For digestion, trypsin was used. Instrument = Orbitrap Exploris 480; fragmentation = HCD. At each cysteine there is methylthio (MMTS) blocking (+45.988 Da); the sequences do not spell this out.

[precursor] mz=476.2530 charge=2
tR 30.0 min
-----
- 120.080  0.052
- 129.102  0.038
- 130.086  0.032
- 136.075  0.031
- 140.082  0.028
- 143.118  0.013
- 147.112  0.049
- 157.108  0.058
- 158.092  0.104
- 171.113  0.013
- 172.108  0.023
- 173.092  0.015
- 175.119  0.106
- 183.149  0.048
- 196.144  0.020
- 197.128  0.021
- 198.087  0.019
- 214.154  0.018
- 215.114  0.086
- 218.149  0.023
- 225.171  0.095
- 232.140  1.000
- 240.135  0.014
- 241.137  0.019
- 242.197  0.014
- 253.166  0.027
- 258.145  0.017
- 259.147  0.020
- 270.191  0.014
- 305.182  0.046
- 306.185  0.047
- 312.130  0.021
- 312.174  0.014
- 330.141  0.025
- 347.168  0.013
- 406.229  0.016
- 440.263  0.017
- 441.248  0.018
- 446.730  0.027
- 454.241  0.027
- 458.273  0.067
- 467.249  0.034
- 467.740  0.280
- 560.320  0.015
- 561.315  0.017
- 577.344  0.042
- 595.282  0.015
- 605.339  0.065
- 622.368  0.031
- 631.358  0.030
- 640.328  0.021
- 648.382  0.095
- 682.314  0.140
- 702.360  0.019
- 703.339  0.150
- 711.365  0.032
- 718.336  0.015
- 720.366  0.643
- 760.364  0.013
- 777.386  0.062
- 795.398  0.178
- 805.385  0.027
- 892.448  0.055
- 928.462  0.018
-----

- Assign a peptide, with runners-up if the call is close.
  * RLSTFDGR: 99%

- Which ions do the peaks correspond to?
  120.080 -> imm F; 157.108 -> y1-H2O; 158.092 -> y1-NH3; 175.119 -> y1; 215.114 -> y2-NH3; 232.140 -> y2; 242.197 -> a2; 253.166 -> b2-NH3; 270.191 -> b2; 330.141 -> y3-NH3; 347.168 -> y3; 440.263 -> b4-H2O; 441.248 -> b4-NH3; 458.273 -> b4; 467.249 -> precursor-H2O++; 467.740 -> precursor-NH3++; 577.344 -> a5; 595.282 -> y5; 605.339 -> b5; 682.314 -> y6; 702.360 -> b6-H2O; 703.339 -> b6-NH3; 720.366 -> b6; 760.364 -> b7-NH3; 777.386 -> b7; 795.398 -> y7

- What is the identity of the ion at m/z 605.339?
  Identity of m/z 605.339: b5 - the first 5 residues (RLSTF), charge 1+.